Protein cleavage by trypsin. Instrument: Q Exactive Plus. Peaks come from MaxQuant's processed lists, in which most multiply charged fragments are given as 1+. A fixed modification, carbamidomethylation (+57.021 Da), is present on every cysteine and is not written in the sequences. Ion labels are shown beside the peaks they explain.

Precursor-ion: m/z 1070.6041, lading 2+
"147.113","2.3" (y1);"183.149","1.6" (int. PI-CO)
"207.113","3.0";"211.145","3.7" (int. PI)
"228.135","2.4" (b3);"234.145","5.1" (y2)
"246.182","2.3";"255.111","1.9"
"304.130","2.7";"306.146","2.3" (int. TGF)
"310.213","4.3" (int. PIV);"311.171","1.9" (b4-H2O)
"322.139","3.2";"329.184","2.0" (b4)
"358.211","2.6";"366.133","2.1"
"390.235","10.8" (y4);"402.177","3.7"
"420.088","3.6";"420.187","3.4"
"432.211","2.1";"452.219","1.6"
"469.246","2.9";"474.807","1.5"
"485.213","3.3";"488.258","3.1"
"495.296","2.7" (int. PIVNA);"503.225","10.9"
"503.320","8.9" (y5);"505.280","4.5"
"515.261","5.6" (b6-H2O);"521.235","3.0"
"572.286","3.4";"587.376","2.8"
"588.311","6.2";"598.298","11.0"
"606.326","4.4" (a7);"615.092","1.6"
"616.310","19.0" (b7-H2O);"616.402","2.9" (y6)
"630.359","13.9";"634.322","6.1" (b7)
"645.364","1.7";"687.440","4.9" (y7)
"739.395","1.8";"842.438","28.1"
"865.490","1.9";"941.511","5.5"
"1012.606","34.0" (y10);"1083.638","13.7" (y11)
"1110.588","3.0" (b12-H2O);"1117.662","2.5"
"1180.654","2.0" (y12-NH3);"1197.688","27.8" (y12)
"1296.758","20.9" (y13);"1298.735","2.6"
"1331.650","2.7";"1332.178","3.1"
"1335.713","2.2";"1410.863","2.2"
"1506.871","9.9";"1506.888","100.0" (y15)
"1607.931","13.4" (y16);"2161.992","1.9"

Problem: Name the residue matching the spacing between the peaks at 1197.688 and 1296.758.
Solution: Here the gap is 99.070, a match for valine (V) with its residue mass of 99.068.

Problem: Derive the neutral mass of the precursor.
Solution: It comes to 2139.194 Da, via (m/z − 1.00728) × 2.

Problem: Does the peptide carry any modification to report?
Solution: The answer is no.

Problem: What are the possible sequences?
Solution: IGGTGFTPIVNAPEVAILGVSK, very high, 99%

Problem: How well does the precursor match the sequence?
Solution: The mass error is -0.1 ppm, as the calculated m/z is 1070.6043.

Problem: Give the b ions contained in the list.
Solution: b3, b4 and b7.